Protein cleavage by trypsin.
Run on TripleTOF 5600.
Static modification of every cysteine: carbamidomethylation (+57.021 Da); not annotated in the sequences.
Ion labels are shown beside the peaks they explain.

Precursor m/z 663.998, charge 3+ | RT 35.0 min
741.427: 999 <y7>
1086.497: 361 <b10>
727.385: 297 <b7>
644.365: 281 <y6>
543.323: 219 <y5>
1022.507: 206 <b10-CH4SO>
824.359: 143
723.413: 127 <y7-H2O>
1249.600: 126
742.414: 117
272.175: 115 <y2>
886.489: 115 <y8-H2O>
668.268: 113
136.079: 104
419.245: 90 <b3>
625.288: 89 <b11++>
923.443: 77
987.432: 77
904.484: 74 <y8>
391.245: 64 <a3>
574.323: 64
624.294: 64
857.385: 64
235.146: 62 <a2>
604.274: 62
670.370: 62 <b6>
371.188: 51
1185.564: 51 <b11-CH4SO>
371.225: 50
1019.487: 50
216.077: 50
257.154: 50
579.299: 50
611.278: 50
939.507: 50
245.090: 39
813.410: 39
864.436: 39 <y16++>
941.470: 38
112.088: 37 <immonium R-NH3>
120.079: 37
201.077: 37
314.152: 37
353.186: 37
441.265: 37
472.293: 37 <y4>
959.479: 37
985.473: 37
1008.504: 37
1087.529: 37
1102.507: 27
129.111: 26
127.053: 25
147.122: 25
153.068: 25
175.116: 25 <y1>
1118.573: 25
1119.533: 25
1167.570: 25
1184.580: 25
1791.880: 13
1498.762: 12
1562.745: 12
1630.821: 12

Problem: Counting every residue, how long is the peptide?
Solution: Residue count: 18.

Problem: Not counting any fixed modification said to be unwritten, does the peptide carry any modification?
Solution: Yes. Mods: oxidation on M9.

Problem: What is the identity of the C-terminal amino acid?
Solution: Arginine (R)

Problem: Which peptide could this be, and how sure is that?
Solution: VYRPPGGPM[+15.9949]DYPTATVPR
Confidence in the match: confident, 99%
Not ruled out: none

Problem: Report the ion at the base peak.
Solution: m/z 741.427: y7, the last 7 residues (PTATVPR), charge 1+.

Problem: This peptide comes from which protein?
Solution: Catenin (cadherin-associated protein), delta 1 (A0A8C2HRS6), residues 234 to 251 (other genes whose proteins hold it: 28).

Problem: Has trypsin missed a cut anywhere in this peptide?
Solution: There are none.

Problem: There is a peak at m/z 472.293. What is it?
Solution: Peak at m/z 472.293, assigned y4: the last 4 residues (TVPR), charge 1+.